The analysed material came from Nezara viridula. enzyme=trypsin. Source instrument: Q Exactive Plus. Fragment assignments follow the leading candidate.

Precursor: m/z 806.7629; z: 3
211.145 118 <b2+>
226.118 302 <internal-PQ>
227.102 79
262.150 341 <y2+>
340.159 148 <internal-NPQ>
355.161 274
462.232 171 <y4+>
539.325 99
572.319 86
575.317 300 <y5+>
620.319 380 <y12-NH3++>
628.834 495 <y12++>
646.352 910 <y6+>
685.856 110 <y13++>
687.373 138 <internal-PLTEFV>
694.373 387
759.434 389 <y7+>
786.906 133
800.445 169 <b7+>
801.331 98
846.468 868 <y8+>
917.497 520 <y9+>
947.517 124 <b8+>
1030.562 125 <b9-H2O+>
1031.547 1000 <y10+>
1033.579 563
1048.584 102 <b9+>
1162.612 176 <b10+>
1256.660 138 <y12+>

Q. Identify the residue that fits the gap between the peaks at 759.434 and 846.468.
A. The distance between the peaks is 87.034, which fits the residue mass of serine (S), 87.032.

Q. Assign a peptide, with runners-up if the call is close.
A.
1) LPLTEFVFTNPQNASIAIAESR 99%

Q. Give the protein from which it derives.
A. Nuclear pore complex protein Nup155 (NEZAVI_LOCUS9334, A0A9P0HD03), residues 446 to 467.